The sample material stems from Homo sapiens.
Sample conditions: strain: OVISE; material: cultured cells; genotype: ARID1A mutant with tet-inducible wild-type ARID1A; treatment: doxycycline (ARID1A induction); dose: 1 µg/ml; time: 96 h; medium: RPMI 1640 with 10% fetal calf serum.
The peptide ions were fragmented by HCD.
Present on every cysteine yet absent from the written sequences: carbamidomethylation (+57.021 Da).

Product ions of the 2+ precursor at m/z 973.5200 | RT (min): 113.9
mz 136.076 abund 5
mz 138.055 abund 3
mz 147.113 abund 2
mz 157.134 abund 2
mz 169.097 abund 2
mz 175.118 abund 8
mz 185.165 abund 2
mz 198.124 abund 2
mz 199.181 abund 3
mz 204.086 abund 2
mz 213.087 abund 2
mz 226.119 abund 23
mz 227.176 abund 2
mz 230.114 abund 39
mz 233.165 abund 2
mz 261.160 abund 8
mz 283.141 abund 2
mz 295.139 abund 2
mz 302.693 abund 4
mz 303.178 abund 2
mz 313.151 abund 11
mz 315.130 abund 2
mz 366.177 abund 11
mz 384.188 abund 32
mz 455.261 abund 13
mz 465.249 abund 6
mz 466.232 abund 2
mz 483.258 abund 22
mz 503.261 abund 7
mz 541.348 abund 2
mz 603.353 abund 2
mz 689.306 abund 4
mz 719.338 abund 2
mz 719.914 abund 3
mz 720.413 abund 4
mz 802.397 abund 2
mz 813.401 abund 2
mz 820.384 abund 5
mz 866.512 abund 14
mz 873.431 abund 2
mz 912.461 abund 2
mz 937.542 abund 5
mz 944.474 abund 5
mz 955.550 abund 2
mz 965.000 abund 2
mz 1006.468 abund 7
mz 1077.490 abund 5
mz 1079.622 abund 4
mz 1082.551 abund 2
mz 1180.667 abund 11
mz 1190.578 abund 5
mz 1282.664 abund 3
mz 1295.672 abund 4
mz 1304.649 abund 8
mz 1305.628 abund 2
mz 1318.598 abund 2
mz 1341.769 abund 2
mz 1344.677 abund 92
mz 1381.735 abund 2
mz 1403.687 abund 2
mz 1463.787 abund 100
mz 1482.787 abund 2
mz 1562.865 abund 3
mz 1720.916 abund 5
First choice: PQSAVPADTAAAPEVGPVLR
Chance of being right: 99%
Lower-ranked matches: none
PTMs: none; Elemental formula: C85H140N24O28; Mass error: -0.7 ppm; Explained intensity: 52%; Taxon: Homo sapiens; Residues whose order the peaks leave open: P1-Q2, P6-D8, P13-V15, G16-L19
Marked peaks: 169.097: internal-PA, 175.118: y1, 198.124: a2, 226.119: b2, 295.139: b3-H2O, 313.151: b3, 366.177: b4-H2O, 384.188: b4, 455.261: a5, 465.249: b5-H2O, 466.232: b5-NH3, 483.258: b5, 541.348: y5, 866.512: y8, 937.542: y9, 965.000: precursor-NH3(2+), 1079.622: y11, 1180.667: y12, 1463.787: y15, 1562.865: y16, 1720.916: y18